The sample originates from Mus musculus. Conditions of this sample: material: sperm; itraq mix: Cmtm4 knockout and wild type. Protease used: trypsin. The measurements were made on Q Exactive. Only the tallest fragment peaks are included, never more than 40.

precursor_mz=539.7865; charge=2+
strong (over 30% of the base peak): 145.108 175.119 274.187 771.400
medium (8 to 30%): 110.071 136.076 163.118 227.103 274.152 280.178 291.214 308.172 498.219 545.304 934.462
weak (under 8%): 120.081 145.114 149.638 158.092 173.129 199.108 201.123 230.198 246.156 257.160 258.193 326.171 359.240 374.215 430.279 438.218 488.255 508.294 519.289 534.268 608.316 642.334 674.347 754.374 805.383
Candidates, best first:
1) (itraq4)-YPEVGDVR: 99%
PTMs: an iTRAQ 4-plex tag on the N-terminus | Mass error: +0.7 ppm | Explained intensity: 69% | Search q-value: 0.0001 | Organism: Mus musculus | Order taken from the database: V4-D6
Peak assignments:
136.076: immonium Y
145.108: whole tag
158.092: y1-NH3+
175.119: y1+
199.108: int. PE-CO
227.103: int. PE
257.160: y2-NH3+
274.187: y2+
280.178: a1+
308.172: b1+
326.171: int. PEV
498.219: int. PEVGD
534.268: b3+
545.304: y5+
674.347: y6+
754.374: y7-NH3+
771.400: y7+
805.383: b6+